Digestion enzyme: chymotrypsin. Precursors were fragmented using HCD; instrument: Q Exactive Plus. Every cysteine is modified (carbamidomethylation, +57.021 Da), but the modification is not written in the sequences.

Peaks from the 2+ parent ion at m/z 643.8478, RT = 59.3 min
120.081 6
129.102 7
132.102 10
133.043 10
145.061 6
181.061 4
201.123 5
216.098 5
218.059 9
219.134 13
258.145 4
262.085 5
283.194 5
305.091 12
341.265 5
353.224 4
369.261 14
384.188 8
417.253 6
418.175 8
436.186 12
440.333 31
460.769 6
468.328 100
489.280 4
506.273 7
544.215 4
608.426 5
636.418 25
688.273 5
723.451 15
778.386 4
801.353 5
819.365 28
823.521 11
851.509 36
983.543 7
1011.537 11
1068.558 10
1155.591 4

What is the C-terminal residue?
L/I (leucine or isoleucine).

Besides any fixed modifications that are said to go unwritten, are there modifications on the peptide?
No modifications to list.

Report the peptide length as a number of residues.
12 residues long.

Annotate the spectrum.
468.33  b4
851.51  b8
440.33  a4
819.37  y8
636.42  b6
723.45  b7
369.26  b3
219.13  y2
305.09  int(CGS)
436.19  y4
1011.54  b9
132.10  y1
1068.56  b10
133.04  C(cam) immonium
218.06  int(CG)
384.19  int(PASQ)
418.18  y4-H2O
983.54  a9
506.27  b9^2
145.06  int(GS)
417.25  b8-H2O^2
341.27  a3
201.12  y2-H2O
801.35  y8-H2O
216.10  int(SQ)
608.43  a6
258.15  y3-H2O
353.22  b7-H2O^2
1155.59  b11
544.22  int(PASQC)

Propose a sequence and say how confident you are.
RLVVPASQCGSL (99%)